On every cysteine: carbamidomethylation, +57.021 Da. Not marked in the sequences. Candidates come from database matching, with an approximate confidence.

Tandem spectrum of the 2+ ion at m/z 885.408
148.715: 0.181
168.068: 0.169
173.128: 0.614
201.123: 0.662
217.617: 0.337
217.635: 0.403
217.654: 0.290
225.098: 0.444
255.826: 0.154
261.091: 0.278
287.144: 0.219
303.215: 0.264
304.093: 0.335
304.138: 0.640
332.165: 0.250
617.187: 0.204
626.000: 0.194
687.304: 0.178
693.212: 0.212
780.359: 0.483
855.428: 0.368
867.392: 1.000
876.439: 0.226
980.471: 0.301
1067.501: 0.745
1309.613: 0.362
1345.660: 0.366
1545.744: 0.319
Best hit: SLMENQSLSGSCESLK [90%]
Mods: only the fixed ones | Calculated mass: 1768.7972 Da | Explained intensity: 46% | Backbone bonds with an ion: 7 of 15 | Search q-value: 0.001 | Protein: Golgin B1 (GOLGB1, A0AAA9SMB5) | Position in protein: 1568-1583 | Species: Bos taurus | Neutral mass: 1768.801 Da
Annotated peaks: 867.392 y8+; 1067.501 y10+; 201.123 b2+; 173.128 a2+; 780.359 y7+; 1309.613 y12+; 980.471 y9+; 261.091 int(ME); 332.165 b3+

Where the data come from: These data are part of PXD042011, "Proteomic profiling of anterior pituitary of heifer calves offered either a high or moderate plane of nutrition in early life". The material is from Bos taurus. Recorded for this sample: material: anterior pituitary; treatment: high plane of nutrition; time: 21 weeks of age. The protease here was trypsin. Spectra were acquired by HCD fragmentation; the instrument was Q Exactive HF.